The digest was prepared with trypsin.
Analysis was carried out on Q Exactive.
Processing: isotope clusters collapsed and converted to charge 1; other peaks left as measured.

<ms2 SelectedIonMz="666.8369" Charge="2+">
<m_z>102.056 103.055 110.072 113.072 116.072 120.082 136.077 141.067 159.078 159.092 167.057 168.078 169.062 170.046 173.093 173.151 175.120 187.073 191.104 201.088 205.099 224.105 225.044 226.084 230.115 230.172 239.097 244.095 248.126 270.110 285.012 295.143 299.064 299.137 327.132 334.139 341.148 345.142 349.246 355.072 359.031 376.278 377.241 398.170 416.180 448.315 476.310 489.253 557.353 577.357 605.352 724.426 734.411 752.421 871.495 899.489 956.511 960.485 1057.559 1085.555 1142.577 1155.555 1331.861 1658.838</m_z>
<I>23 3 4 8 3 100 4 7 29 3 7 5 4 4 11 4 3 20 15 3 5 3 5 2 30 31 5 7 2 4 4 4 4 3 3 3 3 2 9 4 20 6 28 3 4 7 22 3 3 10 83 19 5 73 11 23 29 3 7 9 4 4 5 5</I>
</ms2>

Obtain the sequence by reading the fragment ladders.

The 2+ precursor ion, m/z 666.8369, has neutral mass 1331.659 Da.

b ladder as read from the N-terminus, with a proton (1.007) as the base:
b1 377.241: +376.234 = F with the terminal +229.16
b2 476.310: +99.069 = V
b3 605.352: +129.042 = E
b4 752.421: +147.069 = F
b5 899.489: +147.068 = F
b6 956.511: +57.022 = G
b7 1085.555: +129.044 = E
b8 1142.577: +57.022 = G
Gap between the last b ion and the whole peptide (MH+, less water): 172.08 = perhaps A + T (order unknown)

Together the steps give (tmt)-FVEFFGEG(172.08 Da), with each open stretch written as its mass.

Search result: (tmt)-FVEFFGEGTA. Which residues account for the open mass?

- TA: calculated 172.085, observed 172.08
The peptide's calculated mass is 1331.660 Da.

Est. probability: 99%
Fragment annotation:
imm E 102.056
imm F 120.082
int. GT-18 141.067
int. GT 159.078
int. GE-18 169.062
y2-18 173.093
int. GE 187.073
y2 191.104
int. FG 205.099
int. GEG-18 226.084
y3-18 230.115
intact tag 230.172
int. GEG 244.095
y3 248.126
int. FF 295.143
int. FGE 334.139
int. GEGT 345.142
a1 349.246
b1 377.241
y5-18 416.180
a2 448.315
b2 476.310
a3 577.357
b3 605.352
a4 724.426
b4-18 734.411
b4 752.421
a5 871.495
b5 899.489
b6 956.511
a7 1057.559
b7 1085.555
b8 1142.577